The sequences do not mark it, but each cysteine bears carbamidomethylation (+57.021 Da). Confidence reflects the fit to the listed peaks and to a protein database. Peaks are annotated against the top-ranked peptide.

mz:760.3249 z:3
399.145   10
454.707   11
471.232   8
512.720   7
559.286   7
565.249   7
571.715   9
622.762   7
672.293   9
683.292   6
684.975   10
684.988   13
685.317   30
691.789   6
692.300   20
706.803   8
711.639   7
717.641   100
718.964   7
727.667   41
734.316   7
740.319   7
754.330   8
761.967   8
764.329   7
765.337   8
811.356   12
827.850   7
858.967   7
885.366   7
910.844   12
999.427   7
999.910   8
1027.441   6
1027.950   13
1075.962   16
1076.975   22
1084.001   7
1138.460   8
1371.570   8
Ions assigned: 717.641 [y19+++], 727.667 [precursor-H3PO4+++], 1075.962 [y19++], 1027.950 [y18++ isotope], 811.356 [y7+], 454.707 [y8++], 1371.570 [b13+], 754.330 [precursor-H2O+++], 1138.460 [y10+], 740.319 [y6+], 827.850 [b16++], 885.366 [b17++], 1027.441 [y18++], 691.789 [y12++]
Proposed sequence: GAPGPRPPS[Phospho]PFDDPADDPEHK 90%
Elemental formula: C96H140N27O36P
Calculated mass: 2277.9692 Da
Matched intensity: 49%
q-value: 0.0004
Source protein: Mediator of RNA polymerase II transcription subunit 12 (MED12, Q93074)
Location: 627-647
Precursor neutral mass: 2277.953 Da
Stretches of unproven order: G1-A2, G4-S9, P10-F11, P18-K21

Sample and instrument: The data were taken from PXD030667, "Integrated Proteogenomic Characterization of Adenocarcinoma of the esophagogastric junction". Material from Homo sapiens was analysed. Digestion: trypsin. The mass spectrometer used for acquisition was autoflex.